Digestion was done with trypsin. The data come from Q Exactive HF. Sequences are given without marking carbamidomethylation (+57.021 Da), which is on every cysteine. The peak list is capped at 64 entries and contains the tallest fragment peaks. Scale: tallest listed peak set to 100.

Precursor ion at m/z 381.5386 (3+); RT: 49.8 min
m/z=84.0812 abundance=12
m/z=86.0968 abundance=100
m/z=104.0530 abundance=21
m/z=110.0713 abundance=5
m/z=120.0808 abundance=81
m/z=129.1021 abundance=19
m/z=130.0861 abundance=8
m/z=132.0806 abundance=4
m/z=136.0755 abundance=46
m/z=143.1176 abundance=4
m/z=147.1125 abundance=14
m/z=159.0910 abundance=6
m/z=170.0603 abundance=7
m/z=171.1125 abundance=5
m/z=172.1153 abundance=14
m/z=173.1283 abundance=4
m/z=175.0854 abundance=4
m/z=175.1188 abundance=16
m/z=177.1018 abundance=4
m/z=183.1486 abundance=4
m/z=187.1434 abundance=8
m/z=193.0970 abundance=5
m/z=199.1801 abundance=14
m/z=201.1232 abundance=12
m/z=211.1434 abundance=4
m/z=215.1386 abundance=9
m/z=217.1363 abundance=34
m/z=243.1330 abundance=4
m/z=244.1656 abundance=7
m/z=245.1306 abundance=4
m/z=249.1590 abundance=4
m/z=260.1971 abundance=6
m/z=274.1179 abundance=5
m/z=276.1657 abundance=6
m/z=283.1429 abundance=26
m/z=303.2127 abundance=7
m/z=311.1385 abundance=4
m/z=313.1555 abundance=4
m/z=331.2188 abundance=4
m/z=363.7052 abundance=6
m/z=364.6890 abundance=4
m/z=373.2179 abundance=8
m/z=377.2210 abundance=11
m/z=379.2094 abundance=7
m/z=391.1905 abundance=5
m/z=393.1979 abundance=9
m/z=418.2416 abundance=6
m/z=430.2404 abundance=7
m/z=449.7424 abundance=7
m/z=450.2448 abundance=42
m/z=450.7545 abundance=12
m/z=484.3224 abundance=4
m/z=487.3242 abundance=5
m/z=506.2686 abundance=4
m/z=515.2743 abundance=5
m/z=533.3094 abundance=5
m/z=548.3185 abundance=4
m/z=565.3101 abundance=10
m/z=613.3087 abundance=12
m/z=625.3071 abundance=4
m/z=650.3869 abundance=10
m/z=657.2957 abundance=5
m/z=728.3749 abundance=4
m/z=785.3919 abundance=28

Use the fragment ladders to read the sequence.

Precursor record: m/z 381.5386 | charge 3+ | neutral mass 1141.594 Da.

Reading the y ions from the C-terminus, with water plus a proton (19.018) as the start:
y1 147.1125: +128.0947 = K
y2 303.2127: +156.1002 = R
y3 418.2416: +115.0289 = D
y4 565.3101: +147.0685 = F
y5 728.3749: +163.0648 = Y
y6 785.3919: +57.0170 = G
Subtract the last y ion from the whole peptide (MH+): 357.21 = a gap that this step does not resolve

Combined: <357.21>GYFDRK. These steps give only the mass of each gap.

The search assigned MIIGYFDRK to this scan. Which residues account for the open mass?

357.21: MII, 357.209 by calculation
Its calculated mass is 1141.595 Da, and the precursor gives 1141.594.

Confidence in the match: 99%
Identified fragments: 86.0968: immonium L/I, 120.0808: immonium F, 136.0755: immonium Y, 217.1363: a2, 785.3919: y6, 283.1429: internal-YF-CO, 104.0530: immonium M, 129.1021: y1-H2O, 147.1125: y1, 84.0812: immonium K-NH3, 565.3101: y4, 393.1979: y6^2+, 130.0861: y1-NH3, 449.7424: y7^2+, 303.2127: y2, 418.2416: y3, 171.1125: internal-IG, 245.1306: b2, 728.3749: y5, 143.1176: internal-IG-CO, 311.1385: internal-YF, 364.6890: y5^2+